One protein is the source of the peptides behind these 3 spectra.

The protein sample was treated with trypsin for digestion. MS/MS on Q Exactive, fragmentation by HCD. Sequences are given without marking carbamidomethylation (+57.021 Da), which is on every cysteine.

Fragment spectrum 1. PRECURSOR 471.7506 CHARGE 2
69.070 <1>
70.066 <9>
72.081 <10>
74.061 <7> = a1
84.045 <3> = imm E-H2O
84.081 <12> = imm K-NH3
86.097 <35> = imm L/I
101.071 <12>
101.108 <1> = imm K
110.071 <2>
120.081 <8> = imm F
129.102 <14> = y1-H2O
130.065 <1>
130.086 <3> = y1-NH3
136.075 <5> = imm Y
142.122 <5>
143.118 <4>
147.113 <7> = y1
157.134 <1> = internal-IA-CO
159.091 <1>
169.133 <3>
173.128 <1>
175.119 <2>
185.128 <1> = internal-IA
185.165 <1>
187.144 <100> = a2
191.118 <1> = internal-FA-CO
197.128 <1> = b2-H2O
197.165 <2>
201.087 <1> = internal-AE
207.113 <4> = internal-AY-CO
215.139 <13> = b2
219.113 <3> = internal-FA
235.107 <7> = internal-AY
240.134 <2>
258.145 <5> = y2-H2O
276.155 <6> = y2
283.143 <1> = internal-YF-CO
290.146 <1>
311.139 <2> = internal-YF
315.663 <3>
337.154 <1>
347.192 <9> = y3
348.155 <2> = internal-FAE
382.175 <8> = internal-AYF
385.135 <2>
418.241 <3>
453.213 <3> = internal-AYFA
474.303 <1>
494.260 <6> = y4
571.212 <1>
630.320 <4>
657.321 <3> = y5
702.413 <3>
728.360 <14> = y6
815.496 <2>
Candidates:
1) TIAYFAEK | very high, 99%

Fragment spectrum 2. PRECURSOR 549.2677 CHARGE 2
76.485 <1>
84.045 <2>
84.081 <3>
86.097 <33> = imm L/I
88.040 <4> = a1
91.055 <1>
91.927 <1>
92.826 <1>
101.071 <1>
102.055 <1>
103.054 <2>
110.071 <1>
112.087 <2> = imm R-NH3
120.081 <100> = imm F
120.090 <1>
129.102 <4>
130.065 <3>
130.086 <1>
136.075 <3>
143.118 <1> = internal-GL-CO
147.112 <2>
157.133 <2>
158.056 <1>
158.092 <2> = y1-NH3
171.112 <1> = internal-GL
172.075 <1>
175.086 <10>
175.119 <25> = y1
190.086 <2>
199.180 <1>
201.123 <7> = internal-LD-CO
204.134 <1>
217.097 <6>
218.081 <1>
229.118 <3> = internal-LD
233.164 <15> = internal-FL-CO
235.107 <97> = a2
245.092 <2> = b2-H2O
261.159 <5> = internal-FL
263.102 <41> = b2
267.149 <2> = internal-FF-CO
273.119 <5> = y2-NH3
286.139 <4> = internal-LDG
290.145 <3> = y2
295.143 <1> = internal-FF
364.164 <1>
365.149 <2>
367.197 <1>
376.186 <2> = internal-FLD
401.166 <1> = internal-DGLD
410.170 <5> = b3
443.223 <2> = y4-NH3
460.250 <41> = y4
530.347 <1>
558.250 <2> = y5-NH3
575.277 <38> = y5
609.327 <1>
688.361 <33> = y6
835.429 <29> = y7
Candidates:
1) DFFLDGLDR | very high, 99%

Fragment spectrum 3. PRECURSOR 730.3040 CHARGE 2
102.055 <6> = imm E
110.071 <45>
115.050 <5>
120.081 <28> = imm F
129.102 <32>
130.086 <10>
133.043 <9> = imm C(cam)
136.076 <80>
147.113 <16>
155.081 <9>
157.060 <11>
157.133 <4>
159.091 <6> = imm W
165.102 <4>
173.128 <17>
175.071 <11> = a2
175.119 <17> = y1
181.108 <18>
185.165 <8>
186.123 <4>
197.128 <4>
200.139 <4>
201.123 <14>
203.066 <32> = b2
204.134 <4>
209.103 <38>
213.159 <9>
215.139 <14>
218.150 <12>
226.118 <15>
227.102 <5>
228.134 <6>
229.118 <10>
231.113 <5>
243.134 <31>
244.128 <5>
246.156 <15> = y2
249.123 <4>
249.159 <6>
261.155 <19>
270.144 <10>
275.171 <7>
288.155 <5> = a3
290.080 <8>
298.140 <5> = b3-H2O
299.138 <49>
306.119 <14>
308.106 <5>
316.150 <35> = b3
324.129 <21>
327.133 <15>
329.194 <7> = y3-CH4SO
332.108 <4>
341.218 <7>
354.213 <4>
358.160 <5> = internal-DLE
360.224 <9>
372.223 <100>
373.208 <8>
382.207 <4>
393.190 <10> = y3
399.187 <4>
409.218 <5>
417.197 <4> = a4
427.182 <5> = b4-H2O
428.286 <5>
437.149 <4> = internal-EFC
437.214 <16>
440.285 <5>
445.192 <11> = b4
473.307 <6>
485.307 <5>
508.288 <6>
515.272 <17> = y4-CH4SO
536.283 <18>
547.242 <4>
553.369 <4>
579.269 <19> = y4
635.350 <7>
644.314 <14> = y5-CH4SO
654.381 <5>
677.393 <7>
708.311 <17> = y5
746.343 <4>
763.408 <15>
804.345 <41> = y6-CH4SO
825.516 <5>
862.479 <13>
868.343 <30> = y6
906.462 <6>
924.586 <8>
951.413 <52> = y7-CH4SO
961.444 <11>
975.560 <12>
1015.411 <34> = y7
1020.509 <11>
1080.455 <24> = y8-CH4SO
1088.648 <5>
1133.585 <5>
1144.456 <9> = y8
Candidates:
1) SDLEFCEWM[Oxidation]AR | very high, 99%

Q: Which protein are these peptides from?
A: Aminotransferase (Cthe_2793, A3DJ63, Acetivibrio thermocellus).

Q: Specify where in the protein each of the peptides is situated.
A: TIAYFAEK (183-190), DFFLDGLDR (296-304), SDLEFCEWMAR (329-339).

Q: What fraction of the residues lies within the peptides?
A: They cover 28 of 390 residues (7%).